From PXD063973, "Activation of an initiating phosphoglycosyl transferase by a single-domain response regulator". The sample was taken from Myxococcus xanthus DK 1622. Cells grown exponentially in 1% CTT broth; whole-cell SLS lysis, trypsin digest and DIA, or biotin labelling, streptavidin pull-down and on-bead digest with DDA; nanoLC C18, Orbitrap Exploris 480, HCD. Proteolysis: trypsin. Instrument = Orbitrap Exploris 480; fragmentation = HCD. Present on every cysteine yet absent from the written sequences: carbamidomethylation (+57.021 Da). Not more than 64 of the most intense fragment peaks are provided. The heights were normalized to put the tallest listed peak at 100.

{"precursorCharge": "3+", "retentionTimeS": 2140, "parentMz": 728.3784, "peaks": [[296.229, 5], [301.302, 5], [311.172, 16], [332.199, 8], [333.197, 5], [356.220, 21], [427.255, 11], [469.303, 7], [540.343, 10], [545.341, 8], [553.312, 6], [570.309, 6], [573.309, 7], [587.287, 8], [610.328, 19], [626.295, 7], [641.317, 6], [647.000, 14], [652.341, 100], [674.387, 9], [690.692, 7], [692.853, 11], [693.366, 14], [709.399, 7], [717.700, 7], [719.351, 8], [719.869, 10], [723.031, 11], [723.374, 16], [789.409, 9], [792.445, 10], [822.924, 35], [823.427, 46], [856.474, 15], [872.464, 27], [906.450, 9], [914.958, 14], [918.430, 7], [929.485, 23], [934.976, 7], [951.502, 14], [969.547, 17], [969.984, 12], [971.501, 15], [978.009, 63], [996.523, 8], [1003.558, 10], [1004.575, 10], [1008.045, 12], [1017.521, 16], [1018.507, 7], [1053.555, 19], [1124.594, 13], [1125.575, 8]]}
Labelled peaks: y5 (545.341), y6 (674.387), y7 (789.409), y9 (1017.521), y10^2 (573.309), y15^2 (822.924), y16^2 (872.464), y17^2 (929.485), y18^2 (978.009), y18^3 (652.341), b12^2 (641.317), int(PNV) (311.172), y15^2 13C (823.427)
Matches:
#1 DIPNVGEEALKDLDESGIIR - high
Mods: none | Theoretical neutral mass: 2182.1117 Da | Precursor mass error: +0.7 ppm | Matched intensity: 46% | Backbone bonds with an ion: 10 of 19 | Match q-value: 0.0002 | Protein: DNA-directed RNA polymerase subunit beta (rpoB, Q1D7U3)